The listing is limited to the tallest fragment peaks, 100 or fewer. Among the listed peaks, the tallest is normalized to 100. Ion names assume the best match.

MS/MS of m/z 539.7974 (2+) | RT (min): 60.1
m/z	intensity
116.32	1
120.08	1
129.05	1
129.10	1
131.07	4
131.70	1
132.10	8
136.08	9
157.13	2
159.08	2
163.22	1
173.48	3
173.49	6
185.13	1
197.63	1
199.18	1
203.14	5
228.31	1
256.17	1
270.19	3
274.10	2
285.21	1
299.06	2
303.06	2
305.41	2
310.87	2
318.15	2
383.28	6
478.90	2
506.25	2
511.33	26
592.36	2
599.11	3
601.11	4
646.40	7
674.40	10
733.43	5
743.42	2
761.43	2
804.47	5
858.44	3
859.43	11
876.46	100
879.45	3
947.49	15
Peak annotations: 132.10 y1, 203.14 y2, 270.19 b2, 383.28 b3, 511.33 b4, 256.17 b4++, 674.40 b5, 761.43 b6, 876.46 b7, 947.49 b8, 185.13 y2-H2O, 743.42 b6-H2O, 858.44 b7-H2O, 859.43 b7-NH3, 646.40 a5, 733.43 a6, 274.10 int. SDA, 136.08 imm. Y
Hits: {"RLLQYSDAL": "99%"}
PTMs: none; Elemental formula: C48H79N13O15; Calculated monoisotopic mass: 1077.5819 Da; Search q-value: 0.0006; From protein: NADH dehydrogenase [ubiquinone] 1 alpha subcomplex subunit 10, mitochondrial (NDUFA10, O95299); Taxon: Homo sapiens; Precursor neutral mass: 1077.580 Da

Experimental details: The material is from Homo sapiens. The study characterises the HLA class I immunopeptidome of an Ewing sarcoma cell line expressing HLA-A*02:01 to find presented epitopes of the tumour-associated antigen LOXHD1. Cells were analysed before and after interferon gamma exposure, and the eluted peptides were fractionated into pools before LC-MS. Sample details: run type: fraction series; strain: SK-N-MC expressing HLA-A*02:01; material: cells; health: Ewing sarcoma; treatment: untreated; extract: HLA class I peptides (bb7.2 immunoprecipitation); fraction: 10. No protease digestion was performed before the peptides were measured. Mass spectrometer: Orbitrap Fusion.